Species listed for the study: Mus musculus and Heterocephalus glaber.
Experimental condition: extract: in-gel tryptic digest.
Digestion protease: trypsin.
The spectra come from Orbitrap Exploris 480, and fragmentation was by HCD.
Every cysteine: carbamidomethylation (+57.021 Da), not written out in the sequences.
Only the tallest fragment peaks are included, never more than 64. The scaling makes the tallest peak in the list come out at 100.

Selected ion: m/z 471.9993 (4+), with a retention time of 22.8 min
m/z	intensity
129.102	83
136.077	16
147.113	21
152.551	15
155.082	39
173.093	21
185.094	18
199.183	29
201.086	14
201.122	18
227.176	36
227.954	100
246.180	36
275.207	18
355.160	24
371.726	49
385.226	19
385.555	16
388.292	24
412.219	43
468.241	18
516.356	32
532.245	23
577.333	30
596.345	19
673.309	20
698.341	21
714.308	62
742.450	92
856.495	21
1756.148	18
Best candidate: EANSKSDPSLNPEQLKK
Estimated confidence: near certain
Formula: C79H133N23O30
Precursor error: +4.9 ppm
Share of listed intensity explained: 61%
Backbone bonds with an ion: 8 of 16
Protein: Protein kinase C and casein kinase substrate in neurons protein 2 isoform X1 (Pacsin2, A0AAX6P7Y8)
Order taken from the database: E1-A2, N3-D7, P8-L10, P12-E13
Fragment matches:
129.102	83	y1-18
136.077	16	?
147.113	21	y1
152.551	15	?
155.082	39	?
173.093	21	a2
185.094	18	int. PS
199.183	29	?
201.086	14	b2
201.122	18	int. SL
227.176	36	?
227.954	100	?
246.180	36	?
275.207	18	y2
355.160	24	int. PEQ
371.726	49	y6^2
385.226	19	y10^3
385.555	16	?
388.292	24	y3
412.219	43	int. PSLN
468.241	18	?
516.356	32	y4
532.245	23	?
577.333	30	y10^2
596.345	19	int. PEQLK
673.309	20	?
698.341	21	?
714.308	62	b7-18
742.450	92	y6
856.495	21	y7
1756.148	18	?